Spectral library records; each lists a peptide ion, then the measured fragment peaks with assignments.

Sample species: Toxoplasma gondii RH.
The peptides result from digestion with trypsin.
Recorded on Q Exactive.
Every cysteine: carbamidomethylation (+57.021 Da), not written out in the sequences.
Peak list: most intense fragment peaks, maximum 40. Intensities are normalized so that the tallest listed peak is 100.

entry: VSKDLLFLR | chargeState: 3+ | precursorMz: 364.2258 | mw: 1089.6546
# M/Z,RA,annotation
84.081,37,Imm-K-NH3
85.011,8,
86.096,100,Imm-L/I
92.017,11,
110.072,6,
120.081,51,Imm-F
129.102,76,
134.994,6,
136.076,3,
147.113,3,
153.104,3,
156.113,3,
158.093,8,y1-NH3
175.119,53,y1
198.124,3,int SK-H2O
199.109,5,
201.125,3,
210.026,21,
210.196,4,
216.134,11,int SK
233.165,15,int LF-CO
261.160,7,int LF
271.178,9,y2-NH3
288.203,32,y2
292.194,12,
313.151,6,int SKD-H2O
331.162,7,int SKD
357.216,5,int KDL
416.250,9,
418.246,7,y3-NH3
430.230,7,b4
435.272,71,y3
444.247,6,int SKDL
498.293,5,
529.336,10,
543.315,7,b5
548.357,15,y4
661.437,14,y5
776.470,25,y6
777.463,8,
END
Assignment confidence: 0.99